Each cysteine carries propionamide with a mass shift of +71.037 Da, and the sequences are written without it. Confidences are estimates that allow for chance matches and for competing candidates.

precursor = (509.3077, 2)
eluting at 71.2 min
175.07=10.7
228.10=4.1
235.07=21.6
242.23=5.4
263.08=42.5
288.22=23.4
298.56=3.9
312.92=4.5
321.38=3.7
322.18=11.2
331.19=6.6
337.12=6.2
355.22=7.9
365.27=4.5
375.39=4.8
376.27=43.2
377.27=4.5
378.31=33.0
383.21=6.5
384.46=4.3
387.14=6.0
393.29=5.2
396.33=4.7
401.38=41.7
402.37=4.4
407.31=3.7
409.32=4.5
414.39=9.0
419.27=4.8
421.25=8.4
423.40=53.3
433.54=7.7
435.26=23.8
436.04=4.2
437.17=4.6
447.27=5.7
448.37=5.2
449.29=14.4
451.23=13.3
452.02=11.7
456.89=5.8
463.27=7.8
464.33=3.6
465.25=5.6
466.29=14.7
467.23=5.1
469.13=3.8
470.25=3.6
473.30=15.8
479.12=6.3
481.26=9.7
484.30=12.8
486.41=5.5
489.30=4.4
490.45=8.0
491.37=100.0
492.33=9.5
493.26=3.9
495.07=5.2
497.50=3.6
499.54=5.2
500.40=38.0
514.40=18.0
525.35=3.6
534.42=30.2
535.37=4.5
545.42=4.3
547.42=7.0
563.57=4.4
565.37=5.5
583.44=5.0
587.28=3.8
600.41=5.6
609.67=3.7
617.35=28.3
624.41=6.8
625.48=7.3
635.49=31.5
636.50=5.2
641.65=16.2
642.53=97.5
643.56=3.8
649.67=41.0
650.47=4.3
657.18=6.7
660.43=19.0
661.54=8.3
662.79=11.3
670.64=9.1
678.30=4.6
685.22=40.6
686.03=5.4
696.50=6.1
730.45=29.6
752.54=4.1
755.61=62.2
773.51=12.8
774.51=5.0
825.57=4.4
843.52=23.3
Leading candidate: DFIQIILR (0.99)
Theoretical neutral mass: 1016.6019 Da
Intensity explained: 40%
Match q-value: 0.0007
Neutral mass: 1016.601 Da
Stretches of unproven order: D1-F2
Ions assigned:
- y1, 175.07
- y2, 288.22
- y3, 401.38
- y4, 514.40
- y5, 642.53
- y6, 755.61
- y6 2+, 378.31
- b2, 263.08
- b3, 376.27
- b5, 617.35
- b6, 730.45
- b7, 843.52
- y5-NH3, 625.48
- b5-NH3, 600.41
- b7-H2O, 825.57
- a2, 235.07
- parent-H2O 2+, 500.40
- b3 iso1, 377.27
- y3 iso1, 402.37
- y5 iso1, 643.56

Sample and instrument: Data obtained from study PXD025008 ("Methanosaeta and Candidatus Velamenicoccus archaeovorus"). The enzyme used for digestion was trypsin. MS instrument: LTQ Orbitrap Velos | fragmentation: CID. MS2 resolution: low (0.5 m/z tolerance).